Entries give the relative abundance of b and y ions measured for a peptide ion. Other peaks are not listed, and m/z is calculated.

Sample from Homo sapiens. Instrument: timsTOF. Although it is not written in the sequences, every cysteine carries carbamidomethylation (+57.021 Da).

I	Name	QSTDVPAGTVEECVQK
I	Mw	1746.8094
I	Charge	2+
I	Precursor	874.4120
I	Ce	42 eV
Product m/z | INTENSITY | Ion
:--- | :--- | :---
432.173 | 40 | b4
531.241 | 48 | b5
663.313 | 100 | y5
699.331 | 29 | b7
756.352 | 36 | b8
857.400 | 72 | b9
1217.583 | 48 | y11
1619.758 | 9 | y15

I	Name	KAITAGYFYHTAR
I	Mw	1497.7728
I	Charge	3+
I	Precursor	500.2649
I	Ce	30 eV
Product m/z | INTENSITY | Ion
:--- | :--- | :---
324.167 | 51 | y5++
347.204 | 16 | y3
484.263 | 42 | y4
485.308 | 36 | b5
507.743 | 29 | y8++
542.330 | 27 | b6
543.262 | 41 | y9++
593.786 | 56 | y10++
647.326 | 100 | y5
650.328 | 38 | y11++
705.393 | 20 | b7
794.394 | 73 | y6
852.461 | 32 | b8
957.458 | 32 | y7
1014.479 | 46 | y8
1085.516 | 17 | y9
1186.564 | 29 | y10

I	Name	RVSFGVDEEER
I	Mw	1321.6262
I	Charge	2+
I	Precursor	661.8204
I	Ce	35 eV
Product m/z | INTENSITY | Ion
:--- | :--- | :---
304.162 | 100 | y2
433.204 | 36 | y3
562.247 | 22 | y4
646.367 | 37 | b6
677.274 | 25 | y5
761.394 | 20 | b7
833.364 | 37 | y7
890.437 | 34 | b8
1019.479 | 6 | b9
1067.464 | 24 | y9
1148.522 | 36 | b10
1166.532 | 36 | y10

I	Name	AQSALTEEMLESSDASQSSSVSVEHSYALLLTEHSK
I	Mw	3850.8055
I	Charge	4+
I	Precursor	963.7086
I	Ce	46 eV
Product m/z | INTENSITY | Ion
:--- | :--- | :---
287.135 | 100 | b3
358.172 | 48 | b4
500.246 | 40 | y4
572.304 | 49 | b6
699.872 | 29 | y12++
764.394 | 25 | y13++
857.444 | 64 | y15++
940.546 | 34 | y8
961.430 | 18 | b9
1037.526 | 30 | y19++
1101.556 | 46 | y20++
1180.590 | 50 | y22++
1281.620 | 39 | y24++
1325.136 | 53 | y25++

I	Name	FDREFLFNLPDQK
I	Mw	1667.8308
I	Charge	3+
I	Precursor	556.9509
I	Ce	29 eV
Product m/z | INTENSITY | Ion
:--- | :--- | :---
487.251 | 41 | y4
548.246 | 100 | b4
600.335 | 64 | y5
695.315 | 25 | b5
714.378 | 59 | y6
808.399 | 15 | b6
861.446 | 49 | y7
955.467 | 46 | b7
1069.510 | 30 | b8
1182.594 | 25 | b9

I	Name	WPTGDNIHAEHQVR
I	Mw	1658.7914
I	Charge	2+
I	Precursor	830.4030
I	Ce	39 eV
Product m/z | INTENSITY | Ion
:--- | :--- | :---
539.305 | 100 | y4
739.385 | 56 | y6
784.362 | 46 | b7
876.443 | 99 | y7
921.421 | 28 | b8
992.458 | 30 | b9
1103.570 | 37 | y9
1275.619 | 72 | y11
1386.619 | 26 | b12

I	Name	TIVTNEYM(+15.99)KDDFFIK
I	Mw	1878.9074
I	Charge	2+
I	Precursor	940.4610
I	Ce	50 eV
Product m/z | INTENSITY | Ion
:--- | :--- | :---
314.207 | 71 | b3
554.334 | 24 | y4
658.341 | 30 | b6
669.361 | 49 | y5
784.388 | 16 | y6
912.483 | 25 | y7
968.439 | 100 | b8
1059.518 | 26 | y8

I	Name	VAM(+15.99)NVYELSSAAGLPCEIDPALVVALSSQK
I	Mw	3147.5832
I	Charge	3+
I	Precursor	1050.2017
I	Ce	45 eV
Product m/z | INTENSITY | Ion
:--- | :--- | :---
556.837 | 100 | y11++
562.320 | 61 | y5
633.357 | 57 | y6
732.425 | 65 | y7
831.493 | 45 | y8
863.956 | 80 | y16++
1112.667 | 51 | y11
1227.694 | 23 | y12

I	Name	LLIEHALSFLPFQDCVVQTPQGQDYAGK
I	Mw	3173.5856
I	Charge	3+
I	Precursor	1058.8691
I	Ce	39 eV
Product m/z | INTENSITY | Ion
:--- | :--- | :---
438.235 | 78 | y4
596.783 | 100 | y11++
646.318 | 23 | y12++
691.398 | 75 | b12++
775.867 | 49 | y14++
892.956 | 34 | b15++
963.453 | 66 | y9
992.024 | 68 | b17++
1019.470 | 54 | y18++
1024.583 | 41 | b9
1056.053 | 55 | b18++
1064.501 | 36 | y10
1106.577 | 45 | b19++
1137.667 | 29 | b10
1192.559 | 58 | y11
1291.628 | 24 | y12

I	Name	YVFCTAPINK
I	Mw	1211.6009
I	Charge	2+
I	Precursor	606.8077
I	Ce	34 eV
Product m/z | INTENSITY | Ion
:--- | :--- | :---
261.156 | 44 | y2
263.139 | 29 | b2
374.240 | 43 | y3
410.207 | 38 | b3
471.293 | 100 | y4
542.330 | 26 | y5
570.238 | 20 | b4
643.377 | 41 | y6
803.408 | 46 | y7
950.476 | 71 | y8
952.460 | 20 | b8
1049.545 | 25 | y9

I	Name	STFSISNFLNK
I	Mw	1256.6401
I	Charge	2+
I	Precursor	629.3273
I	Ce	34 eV
Product m/z | INTENSITY | Ion
:--- | :--- | :---
521.308 | 69 | y4
722.383 | 36 | y6
835.467 | 49 | y7
922.499 | 100 | y8
997.499 | 21 | b9

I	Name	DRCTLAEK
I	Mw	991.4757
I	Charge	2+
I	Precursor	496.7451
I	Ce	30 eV
Product m/z | INTENSITY | Ion
:--- | :--- | :---
432.166 | 26 | b3
533.214 | 51 | b4
646.298 | 53 | b5
717.335 | 100 | b6
721.355 | 11 | y6
846.377 | 60 | b7

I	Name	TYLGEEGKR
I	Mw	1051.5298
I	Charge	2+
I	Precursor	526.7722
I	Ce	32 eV
Product m/z | INTENSITY | Ion
:--- | :--- | :---
265.118 | 17 | b2
360.235 | 7 | y3
378.202 | 4 | b3
435.224 | 4 | b4
489.278 | 4 | y4
618.321 | 9 | y5
675.342 | 53 | y6
788.426 | 100 | y7
878.425 | 6 | b8
951.489 | 8 | y8

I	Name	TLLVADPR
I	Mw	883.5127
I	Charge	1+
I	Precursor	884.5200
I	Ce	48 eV
Product m/z | INTENSITY | Ion
:--- | :--- | :---
215.139 | 27 | b2
272.172 | 100 | y2
427.292 | 31 | b4
458.236 | 24 | y4
498.329 | 53 | b5